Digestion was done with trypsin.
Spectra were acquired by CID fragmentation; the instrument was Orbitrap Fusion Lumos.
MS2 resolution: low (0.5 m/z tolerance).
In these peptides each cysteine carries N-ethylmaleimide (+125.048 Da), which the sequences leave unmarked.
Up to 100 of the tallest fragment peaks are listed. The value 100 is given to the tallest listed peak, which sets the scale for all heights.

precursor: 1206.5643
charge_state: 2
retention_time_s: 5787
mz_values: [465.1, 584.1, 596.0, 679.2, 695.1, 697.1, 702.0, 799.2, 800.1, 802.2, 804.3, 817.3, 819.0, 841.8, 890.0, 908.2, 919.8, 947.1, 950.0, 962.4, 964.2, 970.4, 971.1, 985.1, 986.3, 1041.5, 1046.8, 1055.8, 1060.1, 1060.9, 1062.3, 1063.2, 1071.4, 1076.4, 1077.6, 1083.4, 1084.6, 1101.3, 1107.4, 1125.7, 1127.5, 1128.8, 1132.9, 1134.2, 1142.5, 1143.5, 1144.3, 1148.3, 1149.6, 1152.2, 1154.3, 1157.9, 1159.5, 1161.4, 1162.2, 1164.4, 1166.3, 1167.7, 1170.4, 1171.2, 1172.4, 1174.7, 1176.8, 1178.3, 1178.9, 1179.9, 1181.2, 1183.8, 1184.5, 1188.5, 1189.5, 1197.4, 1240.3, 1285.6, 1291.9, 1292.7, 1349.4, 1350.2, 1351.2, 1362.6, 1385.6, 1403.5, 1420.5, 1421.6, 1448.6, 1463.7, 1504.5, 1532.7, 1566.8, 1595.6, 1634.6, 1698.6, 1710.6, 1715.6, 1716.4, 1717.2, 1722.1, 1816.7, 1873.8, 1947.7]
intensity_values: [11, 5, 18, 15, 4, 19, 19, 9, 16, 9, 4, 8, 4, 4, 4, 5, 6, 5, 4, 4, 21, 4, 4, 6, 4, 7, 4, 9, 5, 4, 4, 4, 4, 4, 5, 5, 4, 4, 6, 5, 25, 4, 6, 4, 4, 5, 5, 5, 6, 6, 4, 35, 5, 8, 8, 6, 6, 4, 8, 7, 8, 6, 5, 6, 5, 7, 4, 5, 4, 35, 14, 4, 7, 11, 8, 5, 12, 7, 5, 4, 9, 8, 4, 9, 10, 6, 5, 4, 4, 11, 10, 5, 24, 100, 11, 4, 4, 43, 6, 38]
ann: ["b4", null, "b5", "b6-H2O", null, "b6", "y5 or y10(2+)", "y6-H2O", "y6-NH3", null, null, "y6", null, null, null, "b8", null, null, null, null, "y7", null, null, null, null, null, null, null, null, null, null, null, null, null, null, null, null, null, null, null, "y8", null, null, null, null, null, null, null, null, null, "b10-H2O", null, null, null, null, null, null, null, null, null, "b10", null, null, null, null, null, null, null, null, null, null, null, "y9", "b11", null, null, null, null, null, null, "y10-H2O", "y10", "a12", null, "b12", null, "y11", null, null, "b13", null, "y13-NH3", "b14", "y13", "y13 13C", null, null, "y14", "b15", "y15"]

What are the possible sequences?
  HDVIMTPNTYLYFDYYQTK - very strong, 99%

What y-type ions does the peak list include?
y6, y7, y8, y9, y10, y11, y13, y14 and y15.